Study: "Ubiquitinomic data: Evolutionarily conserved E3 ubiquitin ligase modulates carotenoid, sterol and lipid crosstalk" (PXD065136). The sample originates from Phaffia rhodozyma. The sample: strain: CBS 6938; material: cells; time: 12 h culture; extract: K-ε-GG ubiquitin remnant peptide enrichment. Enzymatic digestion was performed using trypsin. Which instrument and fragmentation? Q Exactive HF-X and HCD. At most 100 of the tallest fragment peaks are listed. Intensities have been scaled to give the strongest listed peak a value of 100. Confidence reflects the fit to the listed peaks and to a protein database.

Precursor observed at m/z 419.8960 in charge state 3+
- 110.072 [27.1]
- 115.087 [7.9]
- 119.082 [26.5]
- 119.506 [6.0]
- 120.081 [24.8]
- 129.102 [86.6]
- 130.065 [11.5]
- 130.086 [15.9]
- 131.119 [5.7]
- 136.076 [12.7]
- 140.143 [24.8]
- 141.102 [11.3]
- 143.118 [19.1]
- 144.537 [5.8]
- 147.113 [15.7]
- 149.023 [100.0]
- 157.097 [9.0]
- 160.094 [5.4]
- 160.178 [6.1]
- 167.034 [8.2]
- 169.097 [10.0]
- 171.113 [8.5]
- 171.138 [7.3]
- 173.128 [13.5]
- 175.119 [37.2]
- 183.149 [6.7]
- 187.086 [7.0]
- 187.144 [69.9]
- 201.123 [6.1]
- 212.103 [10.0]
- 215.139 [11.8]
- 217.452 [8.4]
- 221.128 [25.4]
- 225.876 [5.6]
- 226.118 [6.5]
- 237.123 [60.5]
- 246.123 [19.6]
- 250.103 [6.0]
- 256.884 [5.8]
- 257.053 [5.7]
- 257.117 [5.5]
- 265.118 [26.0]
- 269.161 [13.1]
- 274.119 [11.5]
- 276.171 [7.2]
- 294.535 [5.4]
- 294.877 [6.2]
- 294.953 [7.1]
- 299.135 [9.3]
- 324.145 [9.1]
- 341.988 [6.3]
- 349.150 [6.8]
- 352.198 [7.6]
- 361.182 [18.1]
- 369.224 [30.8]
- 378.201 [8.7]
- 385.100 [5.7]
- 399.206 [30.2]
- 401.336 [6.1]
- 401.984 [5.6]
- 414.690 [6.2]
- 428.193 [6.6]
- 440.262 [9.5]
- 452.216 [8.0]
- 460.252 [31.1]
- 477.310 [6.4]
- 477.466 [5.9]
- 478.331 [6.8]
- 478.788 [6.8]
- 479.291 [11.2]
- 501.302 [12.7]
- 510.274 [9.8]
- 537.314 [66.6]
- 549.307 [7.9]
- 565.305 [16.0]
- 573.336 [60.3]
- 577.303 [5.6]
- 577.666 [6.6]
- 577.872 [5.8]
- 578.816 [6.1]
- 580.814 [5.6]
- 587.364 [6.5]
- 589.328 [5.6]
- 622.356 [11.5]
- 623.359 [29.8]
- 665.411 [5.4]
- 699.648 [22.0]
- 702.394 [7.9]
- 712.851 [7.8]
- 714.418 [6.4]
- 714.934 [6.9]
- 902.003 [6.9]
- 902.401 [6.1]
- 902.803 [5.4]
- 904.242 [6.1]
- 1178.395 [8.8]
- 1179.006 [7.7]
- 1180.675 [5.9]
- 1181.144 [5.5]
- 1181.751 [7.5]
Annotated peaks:
- y1, 175.119
- y3, 369.224
- y4, 440.262
- y5, 537.314
- y5 2+, 269.161
- y6, 665.411
- y10 2+, 580.814
- b2, 212.103
- b3, 299.135
- y3-NH3, 352.198
- b4-H2O, 428.193
- F immonium, 120.081
Match: PNSFFKPAPPR (99%)
Molecular formula: C60H88N16O14 | Precursor error: -0.3 ppm | Matched intensity: 16% | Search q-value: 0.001 | Species: Phaffia rhodozyma | Precursor neutral mass: 1256.666 Da